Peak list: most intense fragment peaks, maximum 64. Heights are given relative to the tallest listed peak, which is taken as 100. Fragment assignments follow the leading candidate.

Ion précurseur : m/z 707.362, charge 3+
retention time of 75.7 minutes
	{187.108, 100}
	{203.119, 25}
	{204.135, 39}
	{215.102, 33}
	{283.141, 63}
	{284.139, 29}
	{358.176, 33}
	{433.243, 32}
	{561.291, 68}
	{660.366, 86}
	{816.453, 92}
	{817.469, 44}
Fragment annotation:
- 204.14: y2 +GK
- 433.24: y5 +TGA
- 561.29: y7 +GA
- 660.37: y8 +V
- 816.45: y10 +GV
- 215.10: b2 +DV
- 187.11: a2
- 283.14: int. PGQ
Peptide call: DVSFTIEPGQMVGVVGATGAGK 90%
Modifications: none
Formula: C92H150N24O31S
Calculated mass: 2119.0620 Da
Intensity explained: 80%
Protein match: ABC transporter, ATP-binding/permease protein (SP_2075, A0A0H2USC5)
Protein positions: 346-367

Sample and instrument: The sample was taken from Streptococcus pneumoniae TIGR4. The study checks for ribosomal protein bL27 and its N-terminal processing in purified 70S ribosomes of Streptococcus pneumoniae. Ribosomes from wild-type TIGR4 are compared with those from a TIGR4 mutant lacking the Prp protease, one run each. Experimental condition: strain: TIGR4; material: purified 70S ribosome; genotype: wild type; extract: in-gel trypsin digest, three gel slices. Digestion of the proteins employed trypsin. Recorded on Q Exactive HF.